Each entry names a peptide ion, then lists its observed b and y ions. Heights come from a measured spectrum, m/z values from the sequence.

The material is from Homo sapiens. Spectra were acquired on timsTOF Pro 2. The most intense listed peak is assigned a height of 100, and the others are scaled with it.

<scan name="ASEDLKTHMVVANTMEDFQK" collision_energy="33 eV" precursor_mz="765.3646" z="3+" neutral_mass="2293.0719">
<mz_array>275.1714 403.1460 422.2398 441.7194 507.2397 516.2300 537.2667 556.7739 591.7766 606.3081 641.8267 644.3250 666.3093 698.8481 706.8311 749.3719 797.3498 825.8843 879.4135 882.4316 889.9318 898.3975 936.9269 946.4739 1012.4404 1013.4720 1068.5087 1074.4905 1083.4775 1112.5405 1182.5459 1281.6144 1282.6460</mz_array>
<intensity_array>27.7 13.1 22.8 47.1 42.7 5.3 48.5 100.0 64.6 56.3 5.3 10.2 27.2 43.2 4.9 16.5 16.0 4.9 28.1 18.9 18.4 11.2 15.5 20.9 65.0 19.9 24.3 21.9 41.7 22.8 34.5 10.2 18.9</intensity_array>
<ion>"y_2" "b_4" "y_3" "b_8++" "b_9++" "b_5" "y_4" "b_10++" "y_10++" "b_11++" "b_12++" "b_6" "y_5" "b_13++" "y_12++" "b_14++" "y_6" "y_14++" "b_16++" "b_8" "y_15++" "y_7" "b_17++" "y_16++" "y_8" "b_9" "y_18++" "b_19++" "y_9" "b_10" "y_10" "y_11" "b_12"</ion>
</scan>

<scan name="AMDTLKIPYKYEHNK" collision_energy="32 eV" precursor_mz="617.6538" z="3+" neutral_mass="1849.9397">
<mz_array>398.2146 409.7114 596.3115 660.3385 660.3589 690.3206 773.4226 824.9383 852.9243 981.4789 1078.5316 1191.6157 1319.7107</mz_array>
<intensity_array>100.0 43.9 97.0 65.1 78.8 15.1 18.2 53.0 16.7 37.9 15.1 78.8 33.3</intensity_array>
<ion>"y_3" "y_6++" "y_9++" "b_6" "y_10++" "y_5" "b_7" "y_13++" "b_14++" "y_7" "y_8" "y_9" "y_10"</ion>
</scan>

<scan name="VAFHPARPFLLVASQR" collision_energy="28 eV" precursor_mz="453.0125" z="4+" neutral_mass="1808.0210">
<mz_array>455.2401 461.2467 560.3151 593.8564 629.3749 673.3992 677.9013 786.4832 1030.6044 1249.7205</mz_array>
<intensity_array>11.9 29.8 81.0 100.0 29.8 15.5 41.7 33.3 16.7 48.8</intensity_array>
<ion>"b_4" "y_4" "y_5" "y_10++" "y_11++" "y_6" "y_12++" "y_7" "y_9" "b_11"</ion>
</scan>

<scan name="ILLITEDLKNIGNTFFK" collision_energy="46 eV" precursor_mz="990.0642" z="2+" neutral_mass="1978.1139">
<mz_array>227.1754 294.1812 340.2595 441.2496 542.2973 554.3912 683.4338 713.3617 798.4608 940.4887 1068.5836 1153.6827 1181.6677 1425.7373 1526.7849 1639.8690</mz_array>
<intensity_array>90.5 41.3 100.0 23.8 30.2 31.0 8.7 19.0 38.9 18.2 25.4 8.7 39.7 37.3 17.5 16.7</intensity_array>
<ion>"b_2" "y_2" "b_3" "y_3" "y_4" "b_5" "b_6" "y_6" "b_7" "y_8" "y_9" "b_10" "y_10" "y_12" "y_13" "y_14"</ion>
</scan>

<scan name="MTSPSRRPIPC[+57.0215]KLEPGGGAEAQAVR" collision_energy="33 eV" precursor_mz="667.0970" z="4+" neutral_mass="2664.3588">
<mz_array>274.1874 345.2245 473.2831 506.7621 513.7793 544.3202 642.3210 673.3628 706.3685 744.3999 762.9105 801.4213 827.4318 858.4428 904.4689 915.4643 932.9797 961.4904 997.0090 1003.5336 1012.5170 1141.5596</mz_array>
<intensity_array>32.1 80.9 29.0 100.0 66.1 70.4 38.3 20.4 42.0 22.2 31.5 32.1 32.1 30.2 6.2 29.0 37.0 14.8 20.4 16.1 44.4 6.8</intensity_array>
<ion>"y_2" "y_3" "y_4" "y_11++" "b_9++" "y_5" "b_11++" "y_6" "b_12++" "y_7" "b_13++" "y_8" "b_14++" "y_9" "b_16++" "y_10" "b_17++" "b_18++" "b_19++" "y_19++" "y_11" "y_12"</ion>
</scan>

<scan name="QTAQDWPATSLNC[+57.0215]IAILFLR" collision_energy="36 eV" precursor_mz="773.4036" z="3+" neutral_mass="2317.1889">
<mz_array>288.2030 429.2092 435.2714 503.2993 544.2361 548.3555 661.4396 710.9027 730.3155 732.4767 794.9476 845.5607 898.4053 999.4531 1005.5914 1086.4851 1119.6343 1232.7184 1319.7504 1420.7981</mz_array>
<intensity_array>75.9 32.9 58.3 40.5 75.9 73.4 72.2 12.7 100.0 62.0 31.6 46.8 16.5 34.2 51.9 48.1 25.3 70.9 31.6 65.8</intensity_array>
<ion>"y_2" "b_4" "y_3" "y_8++" "b_5" "y_4" "y_5" "y_12++" "b_6" "y_6" "y_14++" "y_7" "b_8" "b_9" "y_8" "b_10" "y_9" "y_10" "y_11" "y_12"</ion>
</scan>

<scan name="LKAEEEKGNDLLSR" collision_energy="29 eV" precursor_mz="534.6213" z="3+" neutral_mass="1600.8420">
<mz_array>375.2350 442.2660 603.3461 645.3203 680.8388 700.3512 717.3890 774.4105 828.4462 902.5054</mz_array>
<intensity_array>100.0 15.1 93.2 38.4 16.4 75.3 35.6 94.5 37.0 89.1</intensity_array>
<ion>"y_3" "b_4" "y_5" "y_11++" "y_12++" "b_6" "y_6" "y_7" "b_7" "y_8"</ion>
</scan>

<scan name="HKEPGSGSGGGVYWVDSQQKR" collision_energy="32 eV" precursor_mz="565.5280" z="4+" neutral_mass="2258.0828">
<mz_array>266.1612 303.2139 395.2037 430.7329 431.2725 476.2176 525.7518 549.2780 559.3311 605.3042 607.2834 646.3631 693.3315 700.3231 740.3706 761.3900 812.3973 860.4584 951.4279 1046.5377 1050.4963 1209.6011 1213.5596</mz_array>
<intensity_array>44.8 75.2 36.2 64.7 26.7 49.5 59.0 21.9 29.5 100.0 27.6 99.0 28.6 10.5 53.3 79.1 39.0 83.8 10.5 22.9 58.1 48.6 9.5</intensity_array>
<ion>"b_2" "y_2" "b_3" "y_7++" "y_3" "b_11++" "b_12++" "b_5" "y_4" "y_9++" "b_13++" "y_5" "b_7" "b_14++" "y_13++" "y_6" "y_15++" "y_7" "b_11" "y_8" "b_12" "y_9" "b_13"</ion>
</scan>